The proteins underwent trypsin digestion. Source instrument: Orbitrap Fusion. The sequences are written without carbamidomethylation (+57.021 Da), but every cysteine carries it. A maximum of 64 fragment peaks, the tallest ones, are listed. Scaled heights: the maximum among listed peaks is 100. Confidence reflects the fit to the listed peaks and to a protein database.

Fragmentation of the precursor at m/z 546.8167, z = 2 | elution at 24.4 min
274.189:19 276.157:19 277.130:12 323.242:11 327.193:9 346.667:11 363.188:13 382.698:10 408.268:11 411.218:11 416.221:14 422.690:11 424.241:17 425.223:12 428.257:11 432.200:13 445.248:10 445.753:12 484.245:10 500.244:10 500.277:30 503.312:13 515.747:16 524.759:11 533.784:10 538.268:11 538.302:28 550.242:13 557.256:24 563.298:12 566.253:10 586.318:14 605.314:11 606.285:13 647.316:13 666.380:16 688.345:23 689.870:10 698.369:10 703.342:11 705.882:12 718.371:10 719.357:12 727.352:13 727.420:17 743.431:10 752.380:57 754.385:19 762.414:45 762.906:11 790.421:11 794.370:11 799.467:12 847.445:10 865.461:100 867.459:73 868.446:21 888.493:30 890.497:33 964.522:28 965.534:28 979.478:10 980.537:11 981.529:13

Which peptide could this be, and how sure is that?
KVIFEISEK
Est. probability: 99%

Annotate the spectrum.
276.157: y2+
363.188: y3+
605.314: y5+
752.380: y6+
865.461: y7+
964.522: y8+
847.445: y7-H2O+
323.242: b3-H2O+
799.467: b7-H2O+
538.302: prec-NH3++
965.534: y8+ M+1

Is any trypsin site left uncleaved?
1 altogether: after K1.

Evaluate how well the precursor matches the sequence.
m/z (calc) = 546.8186; error = -3.5 ppm.

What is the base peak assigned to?
The m/z 865.461 peak is y7+, meaning the last 7 residues (IFEISEK), charge 1+.

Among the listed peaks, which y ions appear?
y2, y3, y5, y6, y7 and y8.